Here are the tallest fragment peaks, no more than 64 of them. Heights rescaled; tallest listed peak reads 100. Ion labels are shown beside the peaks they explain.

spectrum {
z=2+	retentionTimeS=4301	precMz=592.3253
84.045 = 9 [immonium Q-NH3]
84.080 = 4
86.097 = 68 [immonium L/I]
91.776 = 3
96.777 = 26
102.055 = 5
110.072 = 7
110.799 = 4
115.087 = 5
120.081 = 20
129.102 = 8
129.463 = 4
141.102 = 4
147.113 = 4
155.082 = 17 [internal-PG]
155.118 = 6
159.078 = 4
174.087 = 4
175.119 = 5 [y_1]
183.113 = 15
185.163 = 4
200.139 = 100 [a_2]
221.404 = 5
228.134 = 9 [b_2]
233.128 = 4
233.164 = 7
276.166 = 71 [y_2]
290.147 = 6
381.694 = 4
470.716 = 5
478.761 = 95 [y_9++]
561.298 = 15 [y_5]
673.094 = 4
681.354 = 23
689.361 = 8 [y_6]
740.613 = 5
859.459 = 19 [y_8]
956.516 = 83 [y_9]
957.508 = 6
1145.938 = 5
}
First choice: NIPGLQGIDTR
Confidence: 0.99
Not ruled out: n/a
PTMs: none; Molecular formula: C50H86N16O17; Precursor error: +0.3 ppm; Intensity explained: 71%; Bond coverage: 6 of 10; Neutral mass: 1182.636 Da; Residues the ladder does not order: N1-I2, G4-L5, G7-D9

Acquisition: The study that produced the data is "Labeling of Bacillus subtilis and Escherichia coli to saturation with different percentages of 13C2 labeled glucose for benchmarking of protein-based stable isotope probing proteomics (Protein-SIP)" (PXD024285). Organisms in this study: Escherichia coli and Bacillus subtilis subsp. subtilis 6051-HGW. Cell pellets lysed in SDS/DTT buffer at 95 °C, FASP tryptic digestion; 400-800 ng peptides on C18 precolumn and 50 cm PepMap C18 column, 140 min gradient, Q Exactive Plus, MS1 resolution 70,000, data-dependent MS/MS. The peptides come from proteins digested with trypsin. Measured on Q Exactive Plus (HCD).